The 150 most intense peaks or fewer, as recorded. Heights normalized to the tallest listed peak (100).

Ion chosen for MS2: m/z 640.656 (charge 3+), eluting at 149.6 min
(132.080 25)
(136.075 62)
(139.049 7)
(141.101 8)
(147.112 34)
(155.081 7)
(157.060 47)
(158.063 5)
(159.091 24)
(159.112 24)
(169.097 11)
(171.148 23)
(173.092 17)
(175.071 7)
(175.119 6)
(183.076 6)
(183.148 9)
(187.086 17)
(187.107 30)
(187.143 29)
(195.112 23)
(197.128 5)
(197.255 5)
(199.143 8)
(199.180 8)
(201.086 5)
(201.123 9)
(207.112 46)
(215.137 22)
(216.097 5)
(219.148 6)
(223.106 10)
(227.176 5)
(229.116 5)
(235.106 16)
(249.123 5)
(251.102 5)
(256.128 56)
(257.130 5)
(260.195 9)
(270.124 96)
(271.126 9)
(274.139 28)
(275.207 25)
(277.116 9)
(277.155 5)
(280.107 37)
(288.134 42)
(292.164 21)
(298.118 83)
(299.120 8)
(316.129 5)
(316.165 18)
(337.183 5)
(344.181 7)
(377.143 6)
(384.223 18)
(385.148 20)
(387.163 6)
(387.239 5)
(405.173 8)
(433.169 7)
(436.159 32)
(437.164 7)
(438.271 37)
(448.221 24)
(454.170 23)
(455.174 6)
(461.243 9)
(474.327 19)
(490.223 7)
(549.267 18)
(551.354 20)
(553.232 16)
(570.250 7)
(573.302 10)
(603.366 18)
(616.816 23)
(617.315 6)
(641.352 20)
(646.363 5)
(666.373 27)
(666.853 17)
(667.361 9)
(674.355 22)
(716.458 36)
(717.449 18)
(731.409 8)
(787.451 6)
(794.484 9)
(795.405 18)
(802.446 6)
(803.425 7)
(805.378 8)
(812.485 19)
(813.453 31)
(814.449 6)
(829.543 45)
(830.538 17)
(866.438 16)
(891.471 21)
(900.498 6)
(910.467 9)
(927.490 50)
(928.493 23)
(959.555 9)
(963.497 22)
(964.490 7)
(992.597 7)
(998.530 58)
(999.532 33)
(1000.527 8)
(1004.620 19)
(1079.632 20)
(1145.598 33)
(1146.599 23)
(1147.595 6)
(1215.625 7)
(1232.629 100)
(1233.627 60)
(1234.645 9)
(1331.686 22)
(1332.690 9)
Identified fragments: y1 = 147.112; y2 = 275.207; y3 = 438.271; y4 = 551.354; y5 = 666.373; y6 = 813.453; y7 = 927.490; y8 = 998.530; y9 = 1145.598; y9 2+ = 573.302; y10 = 1232.629; y10 2+ = 616.816; y11 = 1331.686; b2 = 316.129; y7-NH3 = 910.467; b2-H2O = 298.118; b3-H2O = 385.148; a2 = 288.134; int(SSV-H2O) = 256.128; int(SSV) = 274.139; int(NFD) = 377.143; imm(Y) = 136.075; imm(W) = 159.091; int(SSV-H2O) isotope = 257.130; b2-H2O isotope = 299.120; y10 2+ isotope = 617.315; y6 isotope = 814.449; y7 isotope = 928.493; y8 isotope = 999.532; y9 isotope = 1146.599; y9 2nd isotope = 1147.595; y10 isotope = 1233.627; y11 isotope = 1332.690
Matches:
  EWSSVVSFANFDIYKK | high
PTMs: none
Molecular formula: C91H130N20O26
Calculated mass: 1918.9465 Da
Bonds covered: 12 of 15
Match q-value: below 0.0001
Protein: Prephenate dehydrogenase [NADP(+)] (TYR1, P20049)
Neutral mass: 1918.946 Da

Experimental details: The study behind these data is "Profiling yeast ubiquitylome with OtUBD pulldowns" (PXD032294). In terms of species, the sample is from Saccharomyces cerevisiae. The sample: material: whole cell lysate, affinity pulldown eluate; medium: YPD; time: mid-exponential phase. The proteins underwent trypsin digestion. The instrument in this experiment was Q Exactive.